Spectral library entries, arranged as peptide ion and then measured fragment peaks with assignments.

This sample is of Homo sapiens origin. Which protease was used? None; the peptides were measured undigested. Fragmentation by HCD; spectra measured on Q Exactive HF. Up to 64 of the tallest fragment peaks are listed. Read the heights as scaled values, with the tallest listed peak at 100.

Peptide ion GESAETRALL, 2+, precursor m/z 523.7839
74.025 7
74.061 3 immonium T
84.046 11 immonium E-H2O
84.082 20
86.098 100 immonium L/I
102.056 21 immonium E
110.073 13
113.072 4
120.082 4
124.041 8
129.104 24
131.083 22
132.103 35 y1
136.077 5
141.067 41
157.135 6 internal-AL-CO
159.078 96 a2
166.055 46
168.051 5
173.094 6 internal-AE-CO
173.130 4
185.130 5 internal-AL
187.073 80 b2
189.089 3 internal-ES-CO
201.089 6 internal-AE
202.110 4
212.790 8
213.089 3
215.141 13
217.084 3 internal-ES
245.189 6 y2
256.095 21 b3-H2O
267.111 8
270.111 3 internal-ESA-H2O
274.106 16 b3
279.140 11
288.122 3 internal-ESA
299.138 5
327.133 8 b4-H2O
351.203 6
392.687 6 b8-H2O 2+
435.232 7
444.238 5
453.178 3
472.329 8 y4
514.776 4 parent-H2O 2+
545.274 4
573.377 39 y5
616.311 7
667.273 8
668.277 11
684.411 6 y6-H2O
701.403 3
702.421 48 y6
729.396 7
731.337 5 b7
766.345 4
767.348 7
773.459 25 y7
774.383 4 a8
802.377 10 b8
860.492 57 y8
887.464 4 a9
915.464 6 b9
Confidence in the match: very strong, 99%